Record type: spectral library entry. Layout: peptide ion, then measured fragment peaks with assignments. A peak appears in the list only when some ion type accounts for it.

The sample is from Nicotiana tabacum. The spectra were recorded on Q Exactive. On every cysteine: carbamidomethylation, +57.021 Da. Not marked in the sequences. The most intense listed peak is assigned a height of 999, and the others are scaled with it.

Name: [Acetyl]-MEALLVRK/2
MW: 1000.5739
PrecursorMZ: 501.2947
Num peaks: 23
72.081 168 imm(V)
84.045 163 imm(E-H2O)
84.081 151 imm(K-NH3)
86.097 812 imm(L/I)
102.055 916 imm(E)
104.053 423 imm(M)
129.103 177 y1-H2O
146.064 882 a1
147.113 260 y1
174.059 987 b1
201.086 140 int. EA
303.101 999 b2
303.214 159 y2
350.249 196 y6++
374.138 657 b3
402.283 440 y3
405.764 466 y7-H2O++
414.769 207 y7++
487.222 150 b4
515.367 756 y4
628.452 732 y5
699.488 776 y6
828.529 525 y7
Confidence: confident, 99%